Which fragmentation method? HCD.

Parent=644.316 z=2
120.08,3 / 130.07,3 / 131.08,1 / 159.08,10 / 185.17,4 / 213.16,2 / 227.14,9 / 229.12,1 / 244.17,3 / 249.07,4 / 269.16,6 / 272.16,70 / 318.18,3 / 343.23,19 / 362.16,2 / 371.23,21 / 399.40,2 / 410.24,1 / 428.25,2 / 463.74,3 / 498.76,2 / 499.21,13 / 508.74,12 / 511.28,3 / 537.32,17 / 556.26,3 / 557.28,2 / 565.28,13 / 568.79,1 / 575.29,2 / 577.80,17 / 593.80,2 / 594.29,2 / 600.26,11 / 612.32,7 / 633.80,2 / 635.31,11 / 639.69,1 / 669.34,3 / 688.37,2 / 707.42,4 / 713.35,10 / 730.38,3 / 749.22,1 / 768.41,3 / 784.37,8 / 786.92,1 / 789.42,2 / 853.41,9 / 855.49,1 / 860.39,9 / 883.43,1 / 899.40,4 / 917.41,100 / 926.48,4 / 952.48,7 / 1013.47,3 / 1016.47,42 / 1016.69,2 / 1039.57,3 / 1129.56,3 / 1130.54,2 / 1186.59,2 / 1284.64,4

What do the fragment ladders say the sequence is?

Given a precursor m/z of 644.316 and a charge of 2+, the neutral mass equals 1286.617 Da.

y ions in order from the C-terminus, measured from water plus a proton (19.018):
y2 249.07: +230.05 = perhaps D + D
y3 362.16: +113.09 = L/I
y4 499.21: +137.05 = H
y5 600.26: +101.05 = T
y6 713.35: +113.09 = L/I
y7 860.39: +147.04 = M(+15.99)
y8 917.41: +57.02 = G
y9 1016.47: +99.06 = V
y10 1129.56: +113.09 = L/I
y11 1186.59: +57.03 = G
Final y -> MH+: 101.03 = T

b ions, from the N-terminus, starting at a proton (1.007):
b2 159.08: +158.07 = perhaps A + S, or G + T (order unknown)
b3 272.16: +113.08 = L/I
b4 371.23: +99.07 = V
b5 428.25: +57.02 = G
b6 575.29: +147.04 = M(+15.99)
b7 688.37: +113.08 = L/I
b8 789.42: +101.05 = T
b9 926.48: +137.06 = H
b10 1039.57: +113.09 = L/I
Spacing between the final b ion and MH+ minus water: 230.04 = perhaps D + D

Putting the steps together: TGLVGM(ox)LTHL[230.05]. This is not a full sequence. L stands for leucine or isoleucine, which have the same mass.

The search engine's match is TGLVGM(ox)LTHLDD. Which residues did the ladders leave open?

DD accounts for the 230.05 gap (calc. 230.054).
Total: 1286.618 Da calculated, 1286.617 Da from the precursor.

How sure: firm, 99%
Annotated peaks: y8 at 917.41, b3 at 272.16, y9 at 1016.47, b4 at 371.23, a4 at 343.23, b11++ at 577.80, y4 at 499.21, y10++ at 565.28, y9++ at 508.74, y5 at 600.26, prec-H2O++ at 635.31, b2 at 159.08, y6 at 713.35, y7 at 860.39, y8-CH4SO at 853.41, prec-CH4SO++ at 612.32, y9-CH4SO at 952.48, y2 at 249.07, y8-H2O at 899.40, int(LV-CO) at 185.17, b9 at 926.48, y10 at 1129.56, b9++ at 463.74, a3 at 244.17, b10-H2O++ at 511.28, b10 at 1039.57, b6 at 575.29, b8 at 789.42, int(LV) at 213.16, b7 at 688.37, b5 at 428.25, y11 at 1186.59, y3 at 362.16, b6-H2O at 557.28, y11++ at 593.80, b5-H2O at 410.24, int(LD) at 229.12, a2 at 131.08, b11-H2O++ at 568.79